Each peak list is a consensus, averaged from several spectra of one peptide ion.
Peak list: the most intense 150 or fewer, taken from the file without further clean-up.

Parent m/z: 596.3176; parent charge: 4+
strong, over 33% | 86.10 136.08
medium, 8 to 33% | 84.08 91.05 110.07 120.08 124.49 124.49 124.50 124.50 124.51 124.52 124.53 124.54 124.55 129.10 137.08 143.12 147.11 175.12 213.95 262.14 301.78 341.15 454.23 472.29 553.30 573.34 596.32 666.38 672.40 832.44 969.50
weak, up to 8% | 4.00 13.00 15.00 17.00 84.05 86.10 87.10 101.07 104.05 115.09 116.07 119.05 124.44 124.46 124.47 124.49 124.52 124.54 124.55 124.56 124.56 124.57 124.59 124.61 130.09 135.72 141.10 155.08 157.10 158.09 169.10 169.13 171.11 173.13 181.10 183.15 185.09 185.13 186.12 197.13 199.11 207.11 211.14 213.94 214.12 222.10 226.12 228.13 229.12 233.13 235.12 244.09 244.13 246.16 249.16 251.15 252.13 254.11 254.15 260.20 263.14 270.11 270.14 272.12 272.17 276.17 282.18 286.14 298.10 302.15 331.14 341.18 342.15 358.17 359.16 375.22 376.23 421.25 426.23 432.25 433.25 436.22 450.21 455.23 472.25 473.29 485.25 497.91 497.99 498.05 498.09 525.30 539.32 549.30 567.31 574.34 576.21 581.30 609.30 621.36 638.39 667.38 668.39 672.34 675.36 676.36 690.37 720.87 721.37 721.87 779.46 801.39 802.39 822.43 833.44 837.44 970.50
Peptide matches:
1) LPAGDLVLYPSSSLHC[+57.0215]VTPVTR (99%)
Share of listed intensity explained: 50%; Protein match: PKHD-type hydroxylase YbiX (ybiX, P75779); Protein positions: 144-165; Order not fixed by the main ion series: L1-P2, G4-D5, S11-L14, P19-V20
Marked peaks: [(175.12, "y1+"), (276.17, "y2+"), (472.29, "y4+"), (573.34, "y5+"), (672.40, "y6+"), (832.44, "y7+"), (969.50, "y8+"), (485.25, "y8++"), (672.34, "y12++"), (720.87, "y13++"), (211.14, "b2+"), (282.18, "b3+"), (454.23, "b5+"), (567.31, "b6+"), (666.38, "b7+"), (779.46, "b8+"), (158.09, "y1-NH3+"), (228.13, "y4-NH3++"), (436.22, "b5-H2O+"), (549.30, "b6-H2O+"), (183.15, "a2+"), (426.23, "a5+"), (539.32, "a6+"), (638.39, "a7+"), (596.32, "precursor++++"), (226.12, "int. PAG"), (244.09, "int. AGD"), (254.11, "int. PSS-H2O"), (272.12, "int. PSS"), (286.14, "int. GDL"), (341.15, "int. PAGD"), (359.16, "int. PSSS"), (376.23, "int. VLY"), (553.30, "int. PAGDLV"), (609.30, "int. PSSSLH"), (86.10, "imm L/I"), (110.07, "imm H"), (136.08, "imm Y"), (87.10, "imm L/I M+1"), (137.08, "imm Y M+1"), (342.15, "int. PAGD M+1"), (455.23, "b5+ M+1"), (473.29, "y4+ M+1"), (574.34, "y5+ M+1"), (667.38, "b7+ M+1"), (668.39, "b7+ M+2"), (721.37, "y13++ M+1"), (721.87, "y13++ M+2"), (833.44, "y7+ M+1"), (970.50, "y8+ M+1")]

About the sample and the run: The material is from Escherichia coli. Tandem mass spectra were obtained by HCD.